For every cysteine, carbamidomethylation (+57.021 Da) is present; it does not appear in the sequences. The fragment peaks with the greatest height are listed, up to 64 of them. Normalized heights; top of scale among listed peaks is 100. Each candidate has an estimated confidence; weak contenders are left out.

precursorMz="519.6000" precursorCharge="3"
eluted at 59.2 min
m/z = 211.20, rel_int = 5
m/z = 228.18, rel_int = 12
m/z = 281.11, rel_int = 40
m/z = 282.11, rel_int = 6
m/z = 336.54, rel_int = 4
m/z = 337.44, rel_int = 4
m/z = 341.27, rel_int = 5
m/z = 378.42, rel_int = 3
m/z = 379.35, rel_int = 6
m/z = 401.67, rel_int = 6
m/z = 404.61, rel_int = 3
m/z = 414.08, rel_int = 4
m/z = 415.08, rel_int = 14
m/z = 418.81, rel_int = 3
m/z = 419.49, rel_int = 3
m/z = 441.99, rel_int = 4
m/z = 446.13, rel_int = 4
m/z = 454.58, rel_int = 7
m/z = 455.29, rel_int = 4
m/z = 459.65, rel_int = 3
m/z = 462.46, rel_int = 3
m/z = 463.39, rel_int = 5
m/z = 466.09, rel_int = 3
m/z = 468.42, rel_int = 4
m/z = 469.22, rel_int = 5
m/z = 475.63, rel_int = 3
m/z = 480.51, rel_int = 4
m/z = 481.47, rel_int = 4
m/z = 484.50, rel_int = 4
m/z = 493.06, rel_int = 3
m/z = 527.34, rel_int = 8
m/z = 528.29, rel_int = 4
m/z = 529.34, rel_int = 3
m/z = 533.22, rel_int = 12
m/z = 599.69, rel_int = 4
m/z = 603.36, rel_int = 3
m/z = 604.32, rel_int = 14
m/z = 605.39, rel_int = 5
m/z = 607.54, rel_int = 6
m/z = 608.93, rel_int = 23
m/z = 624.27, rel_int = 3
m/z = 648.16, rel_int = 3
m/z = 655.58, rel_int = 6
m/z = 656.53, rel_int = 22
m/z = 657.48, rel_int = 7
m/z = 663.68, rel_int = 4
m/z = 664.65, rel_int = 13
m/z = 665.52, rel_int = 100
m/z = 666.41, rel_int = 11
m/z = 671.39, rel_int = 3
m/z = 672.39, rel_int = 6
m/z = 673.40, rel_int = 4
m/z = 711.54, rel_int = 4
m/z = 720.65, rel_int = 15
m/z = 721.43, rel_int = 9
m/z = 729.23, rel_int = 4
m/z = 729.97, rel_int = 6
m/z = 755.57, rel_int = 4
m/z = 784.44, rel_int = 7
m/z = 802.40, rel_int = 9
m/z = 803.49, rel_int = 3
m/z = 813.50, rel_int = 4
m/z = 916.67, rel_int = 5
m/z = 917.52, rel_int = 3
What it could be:
1. VQIYHNPTANSFR(+10) 99%
PTMs: a heavy SILAC label on R13
Precursor error: +0.7 ppm
Share of listed intensity explained: 42%
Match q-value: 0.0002
Species: Homo sapiens
Precursor neutral mass: 1555.778 Da
Order taken from the database: V1-Q2, H5-N6, P7-T8, N10-R13
Matched peaks:
228.18 → b2
341.27 → b3
527.34 → y9++
533.22 → y4
604.32 → y5
605.39 → y5 isotope
608.93 → y10++
656.53 → y11-H2O++
665.52 → y11++
802.40 → y7
803.49 → y7 isotope

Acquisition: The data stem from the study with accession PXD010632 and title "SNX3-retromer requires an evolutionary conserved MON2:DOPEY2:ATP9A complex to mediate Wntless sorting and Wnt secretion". The sample derives from Homo sapiens. Experimental condition: strain: RPE-1; material: cell lysate; extract: GFP nanotrap immunoprecipitation; silac channels: GFP (light), GFP-SNX3 (medium), GFP-SNX12 (heavy). Digestion protease: trypsin. Mass spectrometer LTQ Orbitrap Velos, fragmentation CID. Low-resolution MS/MS; allow 0.5 m/z on fragment masses.